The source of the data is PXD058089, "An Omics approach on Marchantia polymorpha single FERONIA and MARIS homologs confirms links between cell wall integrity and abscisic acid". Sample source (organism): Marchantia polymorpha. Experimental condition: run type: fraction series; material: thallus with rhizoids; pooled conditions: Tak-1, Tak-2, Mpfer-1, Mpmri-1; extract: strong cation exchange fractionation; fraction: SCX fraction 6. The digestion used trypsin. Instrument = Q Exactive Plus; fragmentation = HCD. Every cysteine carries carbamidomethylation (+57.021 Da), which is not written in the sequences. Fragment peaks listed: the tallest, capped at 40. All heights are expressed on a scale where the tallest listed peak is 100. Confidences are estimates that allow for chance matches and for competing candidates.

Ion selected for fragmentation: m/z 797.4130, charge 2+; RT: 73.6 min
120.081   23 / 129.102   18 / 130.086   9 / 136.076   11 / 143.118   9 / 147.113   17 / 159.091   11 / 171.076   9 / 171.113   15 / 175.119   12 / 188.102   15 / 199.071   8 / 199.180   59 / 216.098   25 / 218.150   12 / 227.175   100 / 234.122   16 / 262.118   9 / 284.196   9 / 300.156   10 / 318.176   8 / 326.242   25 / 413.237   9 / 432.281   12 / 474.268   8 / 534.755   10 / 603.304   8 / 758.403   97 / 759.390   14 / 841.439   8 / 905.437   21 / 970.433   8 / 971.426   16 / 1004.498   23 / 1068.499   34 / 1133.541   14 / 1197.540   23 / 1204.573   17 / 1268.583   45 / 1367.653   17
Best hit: LLVAEYM(ox)PNDTLAK
Confidence in the match: almost certain, 99%
Monoisotopic mass: 1592.8120 Da
Cleavages seen: 9 of 13
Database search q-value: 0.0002
Source protein: non-specific serine/threonine protein kinase (AXG93_723s1140, A0A176VD17)
Location: 128-141
Stretches of unproven order: P8-D10, T11-L12
Ions assigned:
129.102,y1-H2O
130.086,y1-NH3
136.076,imm(Y)
143.118,internal-VA-CO
147.113,y1
171.113,internal-VA
199.180,a2
218.150,y2
227.175,b2
284.196,internal-LVA
300.156,internal-VAE
326.242,b3
413.237,internal-LVAE
432.281,y4
534.755,y9++
758.403,y7
841.439,y8-CH4SO
905.437,y8
1004.498,y9-CH4SO
1068.499,y9
1133.541,y10-CH4SO
1197.540,y10
1268.583,y11
1367.653,y12